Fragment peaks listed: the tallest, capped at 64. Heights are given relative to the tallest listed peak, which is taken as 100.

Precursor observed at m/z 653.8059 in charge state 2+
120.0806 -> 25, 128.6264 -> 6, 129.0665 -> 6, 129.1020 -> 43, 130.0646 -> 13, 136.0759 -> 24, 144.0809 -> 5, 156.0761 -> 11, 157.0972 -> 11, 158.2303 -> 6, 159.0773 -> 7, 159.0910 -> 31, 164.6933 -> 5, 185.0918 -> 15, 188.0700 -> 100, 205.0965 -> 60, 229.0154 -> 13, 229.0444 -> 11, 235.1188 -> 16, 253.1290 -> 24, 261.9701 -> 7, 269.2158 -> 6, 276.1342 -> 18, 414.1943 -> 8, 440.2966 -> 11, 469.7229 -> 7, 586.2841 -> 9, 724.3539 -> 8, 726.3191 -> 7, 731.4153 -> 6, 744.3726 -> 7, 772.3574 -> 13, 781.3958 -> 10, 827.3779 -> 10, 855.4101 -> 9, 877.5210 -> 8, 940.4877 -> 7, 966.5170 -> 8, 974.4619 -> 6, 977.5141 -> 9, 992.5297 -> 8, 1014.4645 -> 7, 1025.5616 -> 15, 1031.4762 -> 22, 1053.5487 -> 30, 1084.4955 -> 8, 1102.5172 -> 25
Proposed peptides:
1. KAQEEWTTGAW	0.99
PTMs: none
Chemical formula: C59H83N15O19
Calculated monoisotopic mass: 1305.5990 Da
Error: -1.3 ppm
Explained intensity: 30%
Bonds covered: 5 of 10
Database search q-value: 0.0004
Protein match: Secretory carrier-associated membrane protein 5 (SCAMP5, Q8TAC9)
Residues: 185-195
Taxon: Homo sapiens
Precursor neutral mass: 1305.597 Da
Fragment assignments:
159.0910 → W immonium
205.0965 → y1
276.1342 → y2
586.2841 → b5
744.3726 → a6
772.3574 → b6
855.4101 → b7-H2O
974.4619 → b8
1014.4645 → b9-NH3
1031.4762 → b9
1084.4955 → b10-H2O
1102.5172 → b10

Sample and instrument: The biological material was derived from Homo sapiens. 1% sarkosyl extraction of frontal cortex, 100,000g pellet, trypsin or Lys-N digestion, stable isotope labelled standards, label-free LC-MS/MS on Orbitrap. Experimental condition: material: frontal cortex; clinical group: Alzheimer's disease. The protease used was Lys-N. The measurements used Orbitrap Eclipse as the mass spectrometer and HCD for fragmentation.